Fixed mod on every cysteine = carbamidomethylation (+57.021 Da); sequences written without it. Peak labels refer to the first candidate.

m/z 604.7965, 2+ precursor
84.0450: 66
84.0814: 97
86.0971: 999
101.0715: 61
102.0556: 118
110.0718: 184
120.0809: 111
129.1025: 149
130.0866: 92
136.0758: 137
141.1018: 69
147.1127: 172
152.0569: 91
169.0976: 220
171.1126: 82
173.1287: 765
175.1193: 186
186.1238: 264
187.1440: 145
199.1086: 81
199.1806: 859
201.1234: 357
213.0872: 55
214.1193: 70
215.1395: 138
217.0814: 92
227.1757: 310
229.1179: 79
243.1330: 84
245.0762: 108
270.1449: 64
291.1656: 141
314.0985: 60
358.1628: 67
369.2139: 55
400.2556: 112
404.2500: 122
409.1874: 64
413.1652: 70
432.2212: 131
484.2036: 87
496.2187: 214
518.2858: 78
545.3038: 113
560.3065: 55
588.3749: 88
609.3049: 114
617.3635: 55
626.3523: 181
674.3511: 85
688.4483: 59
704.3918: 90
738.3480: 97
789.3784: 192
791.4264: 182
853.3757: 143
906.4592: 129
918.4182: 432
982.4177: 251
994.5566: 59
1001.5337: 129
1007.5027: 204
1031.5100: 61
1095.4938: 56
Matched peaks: y1 = 175.1193, y3 = 409.1874, y4 = 496.2187, y5 = 609.3049, y6 = 738.3480, y7 = 853.3757, y8 = 982.4177, y9 = 1095.4938, b2 = 227.1757, y4-CH4SO = 432.2212, y5-CH4SO = 545.3038, y6-CH4SO = 674.3511, y7-CH4SO = 789.3784, y8-CH4SO = 918.4182, y9-CH4SO = 1031.5100, a2 = 199.1806, internal LED = 358.1628, Imm-E-H2O = 84.0450, Imm-L/I = 86.0971, Imm-E = 102.0556
Possible sequences:
* LLEDELSSM(ox)R (almost certain)
Mods: oxidation on M9
Precursor error: +2.5 ppm
Explained intensity: 44%
Cleavages seen: 8 of 9
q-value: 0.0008
Source protein: UDP-glucuronate decarboxylase (sqv-1, G5EF65)
Position in protein: 87-96
Protein's organism: Caenorhabditis elegans

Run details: The study's record names Caenorhabditis elegans and Homo sapiens. Digestion of the proteins employed trypsin. MS/MS on Q Exactive HF, fragmentation by HCD.